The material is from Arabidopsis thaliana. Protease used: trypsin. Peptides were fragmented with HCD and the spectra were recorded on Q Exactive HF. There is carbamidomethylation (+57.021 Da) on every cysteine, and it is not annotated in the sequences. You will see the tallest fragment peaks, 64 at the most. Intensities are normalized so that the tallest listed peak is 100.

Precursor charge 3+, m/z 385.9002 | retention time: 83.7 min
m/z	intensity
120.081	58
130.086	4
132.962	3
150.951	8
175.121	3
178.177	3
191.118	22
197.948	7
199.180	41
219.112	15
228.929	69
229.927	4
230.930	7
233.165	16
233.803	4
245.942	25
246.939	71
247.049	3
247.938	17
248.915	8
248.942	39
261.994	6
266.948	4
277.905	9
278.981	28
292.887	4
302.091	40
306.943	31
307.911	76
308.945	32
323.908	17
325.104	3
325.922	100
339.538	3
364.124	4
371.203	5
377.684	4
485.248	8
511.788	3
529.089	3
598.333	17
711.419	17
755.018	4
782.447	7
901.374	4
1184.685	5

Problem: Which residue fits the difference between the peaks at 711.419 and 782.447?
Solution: It works out to 71.028, which fits alanine (A) (residue mass 71.037).

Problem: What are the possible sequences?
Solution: LLFALLNHSK
Confidence: very strong

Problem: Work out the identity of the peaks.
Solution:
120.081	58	immonium F
130.086	4	y1-NH3
132.962	3	?
150.951	8	?
175.121	3	?
178.177	3	?
191.118	22	?
197.948	7	?
199.180	41	a2
219.112	15	?
228.929	69	?
229.927	4	?
230.930	7	?
233.165	16	?
233.803	4	?
245.942	25	?
246.939	71	?
247.049	3	?
247.938	17	?
248.915	8	?
248.942	39	?
261.994	6	?
266.948	4	?
277.905	9	?
278.981	28	?
292.887	4	?
302.091	40	?
306.943	31	?
307.911	76	?
308.945	32	?
323.908	17	?
325.104	3	?
325.922	100	?
339.538	3	?
364.124	4	?
371.203	5	y3
377.684	4	?
485.248	8	y4
511.788	3	?
529.089	3	?
598.333	17	y5
711.419	17	y6
755.018	4	?
782.447	7	y7
901.374	4	?
1184.685	5	?

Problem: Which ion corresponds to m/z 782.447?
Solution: Peak at m/z 782.447, assigned y7: the last 7 residues (ALLNHSK), charge 1+.

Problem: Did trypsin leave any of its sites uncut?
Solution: No site was missed.

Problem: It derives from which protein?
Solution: Conserved oligomeric Golgi complex subunit 1 (COG1, Q9FFF3), residues 614 to 623 (other genes whose proteins hold it: 4).

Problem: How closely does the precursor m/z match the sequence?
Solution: The m/z calculates to 385.9010, so the error is -2.1 ppm.